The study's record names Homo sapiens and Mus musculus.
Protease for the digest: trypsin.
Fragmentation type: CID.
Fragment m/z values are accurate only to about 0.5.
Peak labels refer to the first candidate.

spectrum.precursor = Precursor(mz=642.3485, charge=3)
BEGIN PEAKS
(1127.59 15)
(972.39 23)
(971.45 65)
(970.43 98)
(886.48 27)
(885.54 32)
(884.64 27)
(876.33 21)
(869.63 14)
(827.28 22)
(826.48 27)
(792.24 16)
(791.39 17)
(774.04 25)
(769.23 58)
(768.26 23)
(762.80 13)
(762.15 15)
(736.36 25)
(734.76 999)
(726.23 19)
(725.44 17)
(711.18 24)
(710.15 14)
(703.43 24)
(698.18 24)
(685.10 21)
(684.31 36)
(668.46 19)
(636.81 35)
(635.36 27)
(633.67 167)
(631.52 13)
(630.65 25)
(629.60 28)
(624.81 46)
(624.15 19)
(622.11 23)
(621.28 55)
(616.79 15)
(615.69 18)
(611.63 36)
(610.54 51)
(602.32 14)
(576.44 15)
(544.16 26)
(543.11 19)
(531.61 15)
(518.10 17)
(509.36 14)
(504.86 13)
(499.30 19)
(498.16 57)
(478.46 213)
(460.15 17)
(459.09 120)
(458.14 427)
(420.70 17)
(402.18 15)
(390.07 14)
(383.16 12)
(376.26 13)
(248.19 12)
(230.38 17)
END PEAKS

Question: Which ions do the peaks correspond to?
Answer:
mz,ion
703.43,y6
970.43,y9 +PAV
621.28,y11++ +RD
734.76,y13++ +PE
458.14,b2 +[+229.1629]-LD
684.31,b4 +PE
478.46,b6++ +RD
826.48,b13++
459.09,b2 isotope
971.45,y9 isotope

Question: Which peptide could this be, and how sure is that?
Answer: [+229.1629]-LDPERDPAVTAEQVR - 0.99

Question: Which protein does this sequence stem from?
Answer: Mitogen-activated protein kinase kinase kinase 10 (Map3k10, Q66L42, Mus musculus), residues 129 to 143.